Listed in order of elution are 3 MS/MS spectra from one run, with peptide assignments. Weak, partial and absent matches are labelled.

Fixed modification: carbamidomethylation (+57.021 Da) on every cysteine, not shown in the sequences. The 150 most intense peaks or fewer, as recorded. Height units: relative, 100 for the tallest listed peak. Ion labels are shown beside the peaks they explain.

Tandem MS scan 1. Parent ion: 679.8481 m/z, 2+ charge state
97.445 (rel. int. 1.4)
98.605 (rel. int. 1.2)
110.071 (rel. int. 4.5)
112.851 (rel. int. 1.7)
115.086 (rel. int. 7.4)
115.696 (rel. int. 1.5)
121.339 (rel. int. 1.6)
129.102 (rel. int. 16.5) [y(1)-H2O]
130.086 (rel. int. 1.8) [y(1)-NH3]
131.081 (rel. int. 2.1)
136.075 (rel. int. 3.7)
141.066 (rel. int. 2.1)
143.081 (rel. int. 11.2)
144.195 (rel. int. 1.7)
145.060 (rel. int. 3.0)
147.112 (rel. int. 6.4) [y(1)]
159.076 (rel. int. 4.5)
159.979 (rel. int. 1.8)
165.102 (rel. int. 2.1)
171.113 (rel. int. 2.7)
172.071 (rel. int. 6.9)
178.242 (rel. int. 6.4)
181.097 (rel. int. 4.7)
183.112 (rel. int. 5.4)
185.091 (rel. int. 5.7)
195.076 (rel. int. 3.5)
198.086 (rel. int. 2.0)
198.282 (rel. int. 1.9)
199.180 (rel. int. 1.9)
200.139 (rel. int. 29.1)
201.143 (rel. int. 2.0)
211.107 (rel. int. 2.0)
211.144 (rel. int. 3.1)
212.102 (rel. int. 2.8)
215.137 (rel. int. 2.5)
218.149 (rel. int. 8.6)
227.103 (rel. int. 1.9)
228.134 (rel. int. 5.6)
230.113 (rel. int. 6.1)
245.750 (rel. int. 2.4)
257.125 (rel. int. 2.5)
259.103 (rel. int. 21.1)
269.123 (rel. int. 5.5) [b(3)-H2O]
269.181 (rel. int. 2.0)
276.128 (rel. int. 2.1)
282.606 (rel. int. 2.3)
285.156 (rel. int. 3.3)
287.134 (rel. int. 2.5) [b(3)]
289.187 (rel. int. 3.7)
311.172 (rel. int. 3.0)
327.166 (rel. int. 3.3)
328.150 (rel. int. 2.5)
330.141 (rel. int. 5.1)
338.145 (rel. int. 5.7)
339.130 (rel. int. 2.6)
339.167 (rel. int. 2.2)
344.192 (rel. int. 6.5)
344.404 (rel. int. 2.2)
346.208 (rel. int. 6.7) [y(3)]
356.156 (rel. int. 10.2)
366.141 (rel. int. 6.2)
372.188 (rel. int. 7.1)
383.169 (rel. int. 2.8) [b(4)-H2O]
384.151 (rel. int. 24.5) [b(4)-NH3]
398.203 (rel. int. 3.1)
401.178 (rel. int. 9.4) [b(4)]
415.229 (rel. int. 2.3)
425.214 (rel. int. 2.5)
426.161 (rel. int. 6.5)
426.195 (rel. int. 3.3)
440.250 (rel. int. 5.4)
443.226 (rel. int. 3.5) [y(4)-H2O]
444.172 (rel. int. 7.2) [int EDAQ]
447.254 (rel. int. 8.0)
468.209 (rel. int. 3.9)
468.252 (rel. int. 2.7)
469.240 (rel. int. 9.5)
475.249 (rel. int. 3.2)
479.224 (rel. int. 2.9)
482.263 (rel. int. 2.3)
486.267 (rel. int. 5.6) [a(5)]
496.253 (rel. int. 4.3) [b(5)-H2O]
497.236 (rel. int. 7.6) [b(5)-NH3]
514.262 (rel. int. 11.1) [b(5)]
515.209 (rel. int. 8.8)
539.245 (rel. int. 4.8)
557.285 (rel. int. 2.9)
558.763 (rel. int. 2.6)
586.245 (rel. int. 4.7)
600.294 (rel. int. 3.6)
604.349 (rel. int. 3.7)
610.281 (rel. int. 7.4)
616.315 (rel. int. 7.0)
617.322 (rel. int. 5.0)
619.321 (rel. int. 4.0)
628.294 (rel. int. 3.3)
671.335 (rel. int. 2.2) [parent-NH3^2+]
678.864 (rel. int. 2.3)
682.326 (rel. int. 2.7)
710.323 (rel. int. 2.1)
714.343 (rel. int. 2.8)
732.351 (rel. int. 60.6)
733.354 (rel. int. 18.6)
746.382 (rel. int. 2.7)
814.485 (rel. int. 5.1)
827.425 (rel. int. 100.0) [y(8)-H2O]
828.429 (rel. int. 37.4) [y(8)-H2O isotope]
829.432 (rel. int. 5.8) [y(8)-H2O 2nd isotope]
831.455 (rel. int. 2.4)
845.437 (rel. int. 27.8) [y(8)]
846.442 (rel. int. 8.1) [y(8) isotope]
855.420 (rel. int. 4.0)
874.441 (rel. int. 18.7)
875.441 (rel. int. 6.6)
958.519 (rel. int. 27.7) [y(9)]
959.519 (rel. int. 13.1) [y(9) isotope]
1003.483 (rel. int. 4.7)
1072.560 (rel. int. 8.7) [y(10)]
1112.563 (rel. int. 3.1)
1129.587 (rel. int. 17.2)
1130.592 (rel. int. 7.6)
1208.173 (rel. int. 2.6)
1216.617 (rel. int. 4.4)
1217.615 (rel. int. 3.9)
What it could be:
1) QGTNLVVGEDAQK (50%)
2) another sequence or form (50%)
Measured neutral mass: 1357.682 Da

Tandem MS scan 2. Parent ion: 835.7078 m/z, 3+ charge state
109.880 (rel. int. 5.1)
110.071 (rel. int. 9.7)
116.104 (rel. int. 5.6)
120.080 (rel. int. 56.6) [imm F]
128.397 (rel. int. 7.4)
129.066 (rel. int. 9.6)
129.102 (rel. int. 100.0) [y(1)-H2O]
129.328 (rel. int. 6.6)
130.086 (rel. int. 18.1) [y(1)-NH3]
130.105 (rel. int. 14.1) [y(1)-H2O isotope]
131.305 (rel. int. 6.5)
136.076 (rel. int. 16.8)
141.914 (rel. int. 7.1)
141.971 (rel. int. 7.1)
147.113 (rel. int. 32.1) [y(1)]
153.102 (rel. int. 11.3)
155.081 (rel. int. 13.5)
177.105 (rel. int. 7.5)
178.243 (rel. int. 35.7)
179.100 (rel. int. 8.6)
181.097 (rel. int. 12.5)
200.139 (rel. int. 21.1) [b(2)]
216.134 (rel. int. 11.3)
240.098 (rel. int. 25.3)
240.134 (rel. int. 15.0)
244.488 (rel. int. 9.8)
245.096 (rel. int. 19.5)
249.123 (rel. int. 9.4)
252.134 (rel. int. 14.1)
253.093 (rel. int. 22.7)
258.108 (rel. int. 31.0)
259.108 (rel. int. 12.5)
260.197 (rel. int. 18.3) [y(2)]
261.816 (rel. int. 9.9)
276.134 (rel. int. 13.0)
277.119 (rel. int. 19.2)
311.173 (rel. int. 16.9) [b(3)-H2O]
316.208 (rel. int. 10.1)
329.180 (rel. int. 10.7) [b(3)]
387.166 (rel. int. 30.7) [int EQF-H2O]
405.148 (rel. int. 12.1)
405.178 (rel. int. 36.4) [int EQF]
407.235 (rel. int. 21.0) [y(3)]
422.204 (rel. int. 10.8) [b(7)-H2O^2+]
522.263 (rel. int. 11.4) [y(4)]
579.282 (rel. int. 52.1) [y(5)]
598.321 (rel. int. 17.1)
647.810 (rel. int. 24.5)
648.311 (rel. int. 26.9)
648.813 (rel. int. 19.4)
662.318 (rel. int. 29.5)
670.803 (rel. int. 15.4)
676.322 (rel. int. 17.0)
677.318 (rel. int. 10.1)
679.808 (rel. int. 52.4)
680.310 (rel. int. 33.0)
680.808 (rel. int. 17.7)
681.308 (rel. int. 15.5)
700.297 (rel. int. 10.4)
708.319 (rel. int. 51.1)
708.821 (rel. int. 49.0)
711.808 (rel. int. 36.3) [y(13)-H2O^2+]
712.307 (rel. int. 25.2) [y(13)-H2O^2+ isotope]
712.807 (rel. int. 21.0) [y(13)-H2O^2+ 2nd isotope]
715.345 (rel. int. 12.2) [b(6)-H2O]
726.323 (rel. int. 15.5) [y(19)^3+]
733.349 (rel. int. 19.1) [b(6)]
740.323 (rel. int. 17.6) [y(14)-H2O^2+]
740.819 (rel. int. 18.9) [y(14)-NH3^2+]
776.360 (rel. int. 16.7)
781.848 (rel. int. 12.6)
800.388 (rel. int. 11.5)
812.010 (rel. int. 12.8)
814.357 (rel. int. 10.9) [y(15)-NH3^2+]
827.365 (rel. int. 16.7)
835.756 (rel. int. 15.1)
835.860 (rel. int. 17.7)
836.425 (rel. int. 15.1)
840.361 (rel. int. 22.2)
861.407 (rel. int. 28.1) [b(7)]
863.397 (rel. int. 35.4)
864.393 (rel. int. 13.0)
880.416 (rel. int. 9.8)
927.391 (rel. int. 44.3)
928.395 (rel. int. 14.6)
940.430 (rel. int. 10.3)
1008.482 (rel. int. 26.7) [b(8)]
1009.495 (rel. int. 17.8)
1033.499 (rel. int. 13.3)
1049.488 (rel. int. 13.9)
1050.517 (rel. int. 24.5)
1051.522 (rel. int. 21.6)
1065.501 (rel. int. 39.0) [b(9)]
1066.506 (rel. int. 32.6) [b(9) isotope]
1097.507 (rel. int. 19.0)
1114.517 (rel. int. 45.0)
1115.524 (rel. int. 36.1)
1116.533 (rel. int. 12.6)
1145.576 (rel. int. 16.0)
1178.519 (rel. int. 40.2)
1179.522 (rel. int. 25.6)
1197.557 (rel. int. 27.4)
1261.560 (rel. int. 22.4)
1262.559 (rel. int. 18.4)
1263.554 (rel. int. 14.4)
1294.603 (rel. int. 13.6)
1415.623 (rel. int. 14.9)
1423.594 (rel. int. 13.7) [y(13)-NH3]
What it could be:
1) AKEQFEQFGPMMGLSNMGDM[+15.9949]IK (90%)
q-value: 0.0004
Measured neutral mass: 2504.102 Da

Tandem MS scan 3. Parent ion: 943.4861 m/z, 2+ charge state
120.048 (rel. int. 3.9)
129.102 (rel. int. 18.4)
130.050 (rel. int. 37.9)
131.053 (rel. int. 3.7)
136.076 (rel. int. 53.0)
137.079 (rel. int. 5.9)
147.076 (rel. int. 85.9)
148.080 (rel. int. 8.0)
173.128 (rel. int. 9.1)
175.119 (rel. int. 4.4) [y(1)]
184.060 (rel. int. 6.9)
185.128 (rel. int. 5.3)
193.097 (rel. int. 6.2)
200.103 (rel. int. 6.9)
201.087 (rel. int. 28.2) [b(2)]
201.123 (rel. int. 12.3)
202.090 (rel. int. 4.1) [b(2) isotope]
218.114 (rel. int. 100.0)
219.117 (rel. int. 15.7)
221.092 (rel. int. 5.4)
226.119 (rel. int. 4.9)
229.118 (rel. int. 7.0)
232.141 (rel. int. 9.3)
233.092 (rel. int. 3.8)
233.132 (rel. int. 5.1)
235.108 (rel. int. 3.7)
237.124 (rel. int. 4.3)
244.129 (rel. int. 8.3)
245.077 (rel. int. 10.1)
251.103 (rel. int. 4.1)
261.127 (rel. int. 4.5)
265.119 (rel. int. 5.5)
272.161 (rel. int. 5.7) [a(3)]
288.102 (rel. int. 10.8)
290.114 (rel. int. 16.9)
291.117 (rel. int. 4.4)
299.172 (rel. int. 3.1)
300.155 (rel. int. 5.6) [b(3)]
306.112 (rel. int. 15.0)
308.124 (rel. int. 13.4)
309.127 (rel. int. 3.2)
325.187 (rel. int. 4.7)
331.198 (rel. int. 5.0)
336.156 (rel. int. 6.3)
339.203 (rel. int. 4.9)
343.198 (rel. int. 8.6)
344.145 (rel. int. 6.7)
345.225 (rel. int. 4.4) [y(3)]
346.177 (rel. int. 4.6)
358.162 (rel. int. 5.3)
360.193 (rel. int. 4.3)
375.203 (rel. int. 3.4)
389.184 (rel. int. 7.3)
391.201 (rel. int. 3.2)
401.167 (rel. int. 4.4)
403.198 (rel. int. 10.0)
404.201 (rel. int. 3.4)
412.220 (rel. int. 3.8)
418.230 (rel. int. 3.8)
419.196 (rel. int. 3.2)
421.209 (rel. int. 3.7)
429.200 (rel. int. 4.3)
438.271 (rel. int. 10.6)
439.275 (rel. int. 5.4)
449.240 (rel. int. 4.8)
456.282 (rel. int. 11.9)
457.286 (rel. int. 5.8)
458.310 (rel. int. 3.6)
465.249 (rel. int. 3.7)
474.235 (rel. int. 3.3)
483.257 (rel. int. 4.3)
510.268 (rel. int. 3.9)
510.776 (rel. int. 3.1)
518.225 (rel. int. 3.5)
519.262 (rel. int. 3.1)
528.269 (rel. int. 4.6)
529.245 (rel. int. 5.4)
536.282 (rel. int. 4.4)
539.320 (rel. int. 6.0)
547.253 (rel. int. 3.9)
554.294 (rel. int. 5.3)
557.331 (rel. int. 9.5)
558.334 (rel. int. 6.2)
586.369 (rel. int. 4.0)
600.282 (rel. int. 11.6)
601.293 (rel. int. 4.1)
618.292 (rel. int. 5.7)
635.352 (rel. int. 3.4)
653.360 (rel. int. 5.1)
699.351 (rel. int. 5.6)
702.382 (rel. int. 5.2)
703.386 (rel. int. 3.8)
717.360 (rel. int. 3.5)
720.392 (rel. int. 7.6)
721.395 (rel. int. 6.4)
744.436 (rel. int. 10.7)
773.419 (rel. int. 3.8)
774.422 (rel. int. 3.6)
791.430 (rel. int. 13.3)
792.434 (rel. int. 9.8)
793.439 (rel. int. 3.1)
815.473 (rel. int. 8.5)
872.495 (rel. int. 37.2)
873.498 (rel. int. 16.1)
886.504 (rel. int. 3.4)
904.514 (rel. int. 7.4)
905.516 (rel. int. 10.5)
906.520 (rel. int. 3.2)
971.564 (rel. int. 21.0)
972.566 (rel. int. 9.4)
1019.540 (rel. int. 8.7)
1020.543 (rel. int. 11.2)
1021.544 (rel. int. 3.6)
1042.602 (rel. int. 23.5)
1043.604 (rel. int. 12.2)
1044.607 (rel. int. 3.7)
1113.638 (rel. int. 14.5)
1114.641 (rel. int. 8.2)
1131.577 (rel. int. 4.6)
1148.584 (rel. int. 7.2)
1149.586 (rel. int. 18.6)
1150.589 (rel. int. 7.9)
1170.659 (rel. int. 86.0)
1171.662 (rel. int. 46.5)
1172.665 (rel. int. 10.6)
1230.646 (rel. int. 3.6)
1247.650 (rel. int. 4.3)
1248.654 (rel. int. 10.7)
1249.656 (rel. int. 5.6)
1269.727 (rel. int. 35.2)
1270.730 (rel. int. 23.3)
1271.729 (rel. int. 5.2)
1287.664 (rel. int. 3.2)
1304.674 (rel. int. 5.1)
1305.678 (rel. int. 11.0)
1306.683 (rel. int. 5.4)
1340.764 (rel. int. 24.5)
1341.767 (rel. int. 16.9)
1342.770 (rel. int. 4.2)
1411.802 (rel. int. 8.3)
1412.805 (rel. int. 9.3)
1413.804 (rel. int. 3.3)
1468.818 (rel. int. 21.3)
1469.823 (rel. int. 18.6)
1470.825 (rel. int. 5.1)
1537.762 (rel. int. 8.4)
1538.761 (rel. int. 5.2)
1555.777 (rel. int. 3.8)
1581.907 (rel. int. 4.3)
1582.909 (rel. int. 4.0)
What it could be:
1) AEVMAAAAEHFRKEAVR (35%)
2) another sequence or form (65%)
Measured neutral mass: 1884.958 Da
Looks chimeric with: GTM[+15.9949]IGAAVGAAVGAGTGALIGR (2+), giving y(2) (232.141); b(3) (306.112); b(4) (419.196); y(4) (458.310); b(6) (547.253); y(6) (586.369); b(7) (618.292); b(8) (717.360); y(8) (744.436); y(9) (815.473); y(10) (872.495); y(11) (971.564); y(12) (1042.602); y(13) (1113.638); y(14) (1170.659); y(15) (1269.727); y(16) (1340.764); y(17) (1411.802); y(18) (1468.818); y(19) (1581.907)

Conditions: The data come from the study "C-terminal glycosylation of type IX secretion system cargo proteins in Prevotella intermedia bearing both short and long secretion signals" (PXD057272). The biological material was derived from Prevotella intermedia ATCC 25611 = DSM 20706. Sample conditions: strain: ATCC 25611; medium: brain-heart infusion and tryptic soy broth with hemin, vitamin K and cysteine; time: 24 h growth. The protease used was trypsin. Acquisition instrument: Orbitrap Fusion Lumos.